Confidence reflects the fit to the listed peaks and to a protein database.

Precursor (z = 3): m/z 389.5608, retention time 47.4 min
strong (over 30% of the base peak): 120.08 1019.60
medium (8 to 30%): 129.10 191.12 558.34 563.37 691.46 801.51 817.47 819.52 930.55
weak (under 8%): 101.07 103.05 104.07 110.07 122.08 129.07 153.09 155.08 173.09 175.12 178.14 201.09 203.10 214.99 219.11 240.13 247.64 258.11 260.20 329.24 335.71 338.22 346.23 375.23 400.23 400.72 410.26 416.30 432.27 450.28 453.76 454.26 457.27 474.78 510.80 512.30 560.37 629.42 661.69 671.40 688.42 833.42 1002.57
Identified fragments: y2 (260.20); y3 (416.30); y4 (563.37); y5 (691.46); y5^2 (346.23); y6 (819.52); y6^2 (410.26); y7^2 (474.78); y8 (1019.60); b2 (219.11); y7-18 (930.55); y8-17 (1002.57); a2 (191.12); AE-28 internal (173.09); AE internal (201.09); EQ internal (258.11); KFR internal (432.27); KFRK internal (560.37); Imm-Q (101.07); Imm-F (120.08)
Peptide call: FAEQKFRKL (0.99)
Modifications: none; Elemental formula: C55H87N15O13; Mass error: -0.2 ppm; Explained intensity: 68%; Source protein: Calmodulin-regulated spectrin-associated protein 2 (CAMSAP2, Q08AD1); Organism: Homo sapiens; Observed mass: 1165.661 Da

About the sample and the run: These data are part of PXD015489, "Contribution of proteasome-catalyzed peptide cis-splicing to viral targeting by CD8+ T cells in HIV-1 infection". The sample originates from Homo sapiens. Proteolytic digestion was not part of the sample preparation. These spectra were measured on Orbitrap Fusion Lumos.